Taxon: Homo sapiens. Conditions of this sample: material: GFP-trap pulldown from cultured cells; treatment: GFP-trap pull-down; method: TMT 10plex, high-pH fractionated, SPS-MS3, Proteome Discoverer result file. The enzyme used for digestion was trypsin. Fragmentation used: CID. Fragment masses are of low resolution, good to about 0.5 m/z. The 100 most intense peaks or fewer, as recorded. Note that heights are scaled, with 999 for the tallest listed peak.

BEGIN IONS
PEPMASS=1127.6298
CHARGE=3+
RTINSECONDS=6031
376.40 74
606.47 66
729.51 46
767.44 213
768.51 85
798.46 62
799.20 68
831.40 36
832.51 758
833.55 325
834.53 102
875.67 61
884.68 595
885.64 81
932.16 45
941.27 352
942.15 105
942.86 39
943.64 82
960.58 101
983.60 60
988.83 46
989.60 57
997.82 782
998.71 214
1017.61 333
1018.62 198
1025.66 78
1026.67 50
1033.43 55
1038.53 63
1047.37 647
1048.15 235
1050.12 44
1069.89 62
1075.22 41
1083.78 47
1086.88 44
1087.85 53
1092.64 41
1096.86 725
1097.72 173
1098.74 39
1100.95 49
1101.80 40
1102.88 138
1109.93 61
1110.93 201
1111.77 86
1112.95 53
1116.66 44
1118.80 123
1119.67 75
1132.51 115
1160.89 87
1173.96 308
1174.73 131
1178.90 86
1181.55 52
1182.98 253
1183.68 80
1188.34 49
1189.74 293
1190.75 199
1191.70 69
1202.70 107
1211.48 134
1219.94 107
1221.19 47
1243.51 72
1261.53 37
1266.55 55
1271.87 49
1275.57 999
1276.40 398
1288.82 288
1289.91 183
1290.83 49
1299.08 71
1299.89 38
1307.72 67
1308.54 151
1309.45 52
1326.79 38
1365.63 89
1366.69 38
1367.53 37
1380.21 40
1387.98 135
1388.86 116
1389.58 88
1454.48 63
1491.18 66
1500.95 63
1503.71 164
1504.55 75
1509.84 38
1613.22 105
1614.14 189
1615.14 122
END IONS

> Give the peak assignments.
y1 = 376.40; y3 = 606.47; b5 = 767.44; b5 M+1 = 768.51; y5 = 832.51; y5 M+1 = 833.55; b12++ = 884.68; b13++ = 941.27; y6-NH3 = 943.64; y6 = 960.58; b14++ = 997.82; y7 = 1017.61; y7 M+1 = 1018.62; b7 = 1025.66; b7 M+1 = 1026.67; b15++ = 1047.37; b16++ = 1096.86; y8 = 1118.80; y8 M+1 = 1119.67; b17++ = 1132.51; b18-H2O++ = 1173.96; y18++ = 1178.90; b18++ = 1182.98; y9 = 1189.74; y9 M+1 = 1190.75; b19++ = 1211.48; y19++ = 1243.51; b20++ = 1275.57; y10 = 1288.82; y10 M+1 = 1289.91; y20++ = 1307.72; y21++ = 1365.63; y11 = 1387.98; y11 M+1 = 1388.86; y12 = 1500.95; b24++ = 1503.71; y13 = 1614.14; y13 M+1 = 1615.14

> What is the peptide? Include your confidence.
{"(tmt)-TAHLDEEVNK(tmt)GDILVVATGQPEMVK(tmt)": "99%"}

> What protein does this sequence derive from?
C-1-tetrahydrofolate synthase, cytoplasmic (MTHFD1, P11586), residues 199 to 223.

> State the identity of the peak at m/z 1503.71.
The ion b24++ accounts for m/z 1503.71: the first 24 residues (TAHLDEEVNKGDILVVATGQPEMV), charge 2+.